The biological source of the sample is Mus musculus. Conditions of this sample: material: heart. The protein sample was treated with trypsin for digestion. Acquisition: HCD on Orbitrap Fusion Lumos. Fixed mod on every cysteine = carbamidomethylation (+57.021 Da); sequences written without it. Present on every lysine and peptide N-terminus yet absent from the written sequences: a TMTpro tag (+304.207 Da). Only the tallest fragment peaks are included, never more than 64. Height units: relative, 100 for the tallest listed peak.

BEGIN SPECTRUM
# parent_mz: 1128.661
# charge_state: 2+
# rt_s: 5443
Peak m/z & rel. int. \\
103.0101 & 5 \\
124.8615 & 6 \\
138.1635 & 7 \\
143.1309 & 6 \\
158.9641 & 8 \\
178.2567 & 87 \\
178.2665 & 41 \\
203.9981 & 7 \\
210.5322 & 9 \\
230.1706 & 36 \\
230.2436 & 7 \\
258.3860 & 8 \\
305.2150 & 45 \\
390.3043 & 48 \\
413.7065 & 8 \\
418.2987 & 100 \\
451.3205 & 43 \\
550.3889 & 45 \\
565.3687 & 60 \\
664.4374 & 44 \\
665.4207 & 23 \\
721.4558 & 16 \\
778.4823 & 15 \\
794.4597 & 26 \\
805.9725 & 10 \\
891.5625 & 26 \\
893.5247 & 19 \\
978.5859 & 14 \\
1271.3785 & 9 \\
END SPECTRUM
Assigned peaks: intact tag at 305.2150, a1 at 390.3043, b1 at 418.2987, y1 at 451.3205, y2 at 550.3889, b2 at 565.3687, b3 at 664.4374, y3 at 665.4207, b4 at 721.4558, b5 at 778.4823, y4 at 794.4597, b6 at 891.5625, y5 at 893.5247, b7 at 978.5859
Rank 1: IFVGGLSANTVVEDVK (confidence 99%)
Modifications: only the fixed ones | Chemical formula: C90[13C]14H172N20[15N]4O30 | Theoretical neutral mass: 2255.3022 Da | Bonds covered: 12 of 15 | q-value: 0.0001 | Order not shown by the fragments: A8-V11